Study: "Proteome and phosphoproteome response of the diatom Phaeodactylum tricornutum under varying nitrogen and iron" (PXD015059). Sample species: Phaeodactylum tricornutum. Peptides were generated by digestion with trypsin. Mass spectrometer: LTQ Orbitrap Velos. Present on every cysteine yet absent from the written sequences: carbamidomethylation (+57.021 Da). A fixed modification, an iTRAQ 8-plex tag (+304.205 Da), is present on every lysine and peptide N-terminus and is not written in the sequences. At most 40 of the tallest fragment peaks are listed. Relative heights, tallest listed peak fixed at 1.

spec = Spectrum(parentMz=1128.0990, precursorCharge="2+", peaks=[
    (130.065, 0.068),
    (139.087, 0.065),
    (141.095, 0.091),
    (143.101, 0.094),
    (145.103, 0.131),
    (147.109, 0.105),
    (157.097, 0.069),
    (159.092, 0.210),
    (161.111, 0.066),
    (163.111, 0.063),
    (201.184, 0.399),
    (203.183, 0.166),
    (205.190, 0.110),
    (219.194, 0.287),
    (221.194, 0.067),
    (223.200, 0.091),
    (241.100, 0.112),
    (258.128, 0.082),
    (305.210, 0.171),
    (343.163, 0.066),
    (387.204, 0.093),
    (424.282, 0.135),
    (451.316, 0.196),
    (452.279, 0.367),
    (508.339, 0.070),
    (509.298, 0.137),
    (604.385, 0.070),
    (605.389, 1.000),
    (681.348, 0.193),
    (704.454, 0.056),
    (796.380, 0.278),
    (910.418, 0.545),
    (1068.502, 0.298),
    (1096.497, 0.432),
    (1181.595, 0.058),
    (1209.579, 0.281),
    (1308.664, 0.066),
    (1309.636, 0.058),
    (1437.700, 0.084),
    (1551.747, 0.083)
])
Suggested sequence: FGGDDNWIVENVPGK
Confidence: almost certain
Mods: only the fixed ones
Calculated mass: 2254.1844 Da
Matched intensity: 67%
Cleavages seen: 13 of 14
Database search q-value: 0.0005
Source protein: High light inducible protein (PTTT1_LOCUS33809, A0A8J9S927)
Location: 68-82
Organism: Phaeodactylum tricornutum
Observed mass: 2254.183 Da
Residues the ladder does not order: G3-D4
Labelled peaks: 159.092 [imm. W] | 305.210 [tag ion] | 343.163 [internal VEN] | 424.282 [a1] | 451.316 [y1] | 452.279 [b1] | 508.339 [y2] | 509.298 [b2] | 605.389 [y3] | 681.348 [b4] | 704.454 [y4] | 796.380 [b5] | 910.418 [b6] | 1068.502 [a7] | 1096.497 [b7] | 1209.579 [b8] | 1308.664 [b9] | 1437.700 [b10] | 1551.747 [b11]